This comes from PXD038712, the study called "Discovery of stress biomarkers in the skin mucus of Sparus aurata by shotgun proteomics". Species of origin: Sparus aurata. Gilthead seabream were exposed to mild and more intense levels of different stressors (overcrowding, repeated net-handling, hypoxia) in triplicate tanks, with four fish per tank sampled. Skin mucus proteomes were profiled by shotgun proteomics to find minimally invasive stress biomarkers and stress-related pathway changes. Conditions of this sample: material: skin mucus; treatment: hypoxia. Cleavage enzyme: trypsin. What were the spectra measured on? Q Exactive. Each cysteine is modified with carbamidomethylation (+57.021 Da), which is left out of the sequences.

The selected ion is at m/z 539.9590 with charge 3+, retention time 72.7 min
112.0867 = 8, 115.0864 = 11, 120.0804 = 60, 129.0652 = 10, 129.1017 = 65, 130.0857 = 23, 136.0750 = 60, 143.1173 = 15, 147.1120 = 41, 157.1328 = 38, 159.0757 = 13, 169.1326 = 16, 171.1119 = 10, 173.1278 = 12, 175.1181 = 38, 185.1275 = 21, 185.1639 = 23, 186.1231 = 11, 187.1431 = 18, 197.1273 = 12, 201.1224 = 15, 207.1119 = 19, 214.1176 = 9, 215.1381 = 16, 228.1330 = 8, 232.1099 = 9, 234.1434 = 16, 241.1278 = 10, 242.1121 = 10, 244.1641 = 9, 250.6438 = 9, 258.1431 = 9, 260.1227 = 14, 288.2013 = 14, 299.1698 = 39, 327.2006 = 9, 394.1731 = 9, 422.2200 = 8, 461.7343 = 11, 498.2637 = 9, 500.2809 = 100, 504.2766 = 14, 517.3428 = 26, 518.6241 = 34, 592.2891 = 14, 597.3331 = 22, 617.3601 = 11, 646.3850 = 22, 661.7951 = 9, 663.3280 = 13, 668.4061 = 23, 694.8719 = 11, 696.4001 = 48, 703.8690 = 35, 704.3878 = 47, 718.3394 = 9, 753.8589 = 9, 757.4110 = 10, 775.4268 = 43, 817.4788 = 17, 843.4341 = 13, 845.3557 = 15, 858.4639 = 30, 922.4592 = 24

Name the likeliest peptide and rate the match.
TRLEPVM(ox)EELRTK (prob. 99%)

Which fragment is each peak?
500.2809 = b4, 129.1017 = y1-H2O, 696.4001 = b6, 775.4268 = y6, 147.1120 = y1, 299.1698 = b5²⁺, 518.6241 = prec-CH4SO³⁺, 858.4639 = y7-CH4SO, 517.3428 = y4, 922.4592 = y7, 668.4061 = a6, 130.0857 = y1-NH3, 597.3331 = b5, 646.3850 = y5, 843.4341 = b7, 186.1231 = b3²⁺, 461.7343 = y7²⁺, 757.4110 = y6-H2O, 241.1278 = b2-NH3, 250.6438 = b4²⁺, 422.2200 = b7²⁺, 112.0867 = imm R-NH3
Another precursor seems to contribute: TGTLSLSELR (2+), giving 159.0757 = b2, 175.1181 = y1, 260.1227 = b3, 288.2013 = y2, 504.2766 = y4, 617.3601 = y5, 704.3878 = y6, 817.4788 = y7